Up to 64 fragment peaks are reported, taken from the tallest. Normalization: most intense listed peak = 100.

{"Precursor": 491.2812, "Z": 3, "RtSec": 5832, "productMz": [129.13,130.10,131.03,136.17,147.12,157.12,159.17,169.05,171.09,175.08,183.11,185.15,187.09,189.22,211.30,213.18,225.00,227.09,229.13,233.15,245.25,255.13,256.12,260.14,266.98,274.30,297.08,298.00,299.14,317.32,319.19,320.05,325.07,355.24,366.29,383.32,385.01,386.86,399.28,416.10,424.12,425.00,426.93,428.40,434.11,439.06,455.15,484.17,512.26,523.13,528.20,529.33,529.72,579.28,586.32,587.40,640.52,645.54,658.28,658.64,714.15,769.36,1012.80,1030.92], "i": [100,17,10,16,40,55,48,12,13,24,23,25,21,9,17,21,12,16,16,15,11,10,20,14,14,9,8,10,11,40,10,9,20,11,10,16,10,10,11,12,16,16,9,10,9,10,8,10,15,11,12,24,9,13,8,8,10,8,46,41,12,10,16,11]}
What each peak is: y1 (147.12); y2 (260.14); y3 (317.32); y3(2+) (159.17); y4 (416.10); y5 (529.33); b2 (157.12); b3 (256.12); a2 or y1-18 (129.13); y6 or y13(2+) (658.28)
Interpretation: GVVSVGDTVELVGLK
Certainty: 0.99
Close rivals: none in contention
Molecular formula: C65H114N16O22; Monoisotopic mass: 1470.8294 Da; Error: -5.1 ppm; Cleavages seen: 7 of 14; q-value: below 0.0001; Taxon: Prymnesium parvum; Stretches of unproven order: G1-V2, S4-E10

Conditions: The specimen is from Prymnesium parvum. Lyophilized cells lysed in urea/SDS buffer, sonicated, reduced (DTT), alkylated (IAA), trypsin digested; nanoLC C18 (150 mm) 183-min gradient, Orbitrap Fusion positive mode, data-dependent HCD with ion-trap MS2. The sample: strain: 12B1; material: lyophilized cell pellet; extract: tryptic peptides (urea/SDS lysate). Digested with trypsin. Fragmentation: HCD; instrument: Orbitrap Fusion. Low-resolution MS/MS; allow 0.5 m/z on fragment masses.